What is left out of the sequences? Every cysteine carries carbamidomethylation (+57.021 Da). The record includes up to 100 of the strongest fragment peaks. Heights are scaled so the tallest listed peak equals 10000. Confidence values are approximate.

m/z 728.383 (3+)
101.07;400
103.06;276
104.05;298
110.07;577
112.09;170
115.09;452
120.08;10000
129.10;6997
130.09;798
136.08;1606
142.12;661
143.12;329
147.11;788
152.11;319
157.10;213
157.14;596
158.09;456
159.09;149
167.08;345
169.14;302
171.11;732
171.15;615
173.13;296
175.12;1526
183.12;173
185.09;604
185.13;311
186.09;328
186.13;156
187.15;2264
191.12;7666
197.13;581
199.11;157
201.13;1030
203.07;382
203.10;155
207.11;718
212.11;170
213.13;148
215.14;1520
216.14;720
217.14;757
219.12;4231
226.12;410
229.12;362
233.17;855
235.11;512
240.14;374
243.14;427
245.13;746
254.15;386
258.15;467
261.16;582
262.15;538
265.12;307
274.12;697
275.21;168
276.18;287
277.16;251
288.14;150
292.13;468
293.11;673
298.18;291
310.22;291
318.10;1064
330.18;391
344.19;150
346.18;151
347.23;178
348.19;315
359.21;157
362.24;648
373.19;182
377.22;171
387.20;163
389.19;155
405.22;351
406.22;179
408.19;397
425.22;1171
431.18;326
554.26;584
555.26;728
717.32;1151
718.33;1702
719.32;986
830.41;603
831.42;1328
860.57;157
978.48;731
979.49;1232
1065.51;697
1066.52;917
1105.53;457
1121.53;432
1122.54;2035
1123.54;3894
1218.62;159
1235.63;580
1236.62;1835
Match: none found
Neutral mass: 2182.127 Da

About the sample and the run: The origin of the sample is Borreliella burgdorferi. Conditions of this sample: strain: B31; time: stationary phase; method: Q Exactive.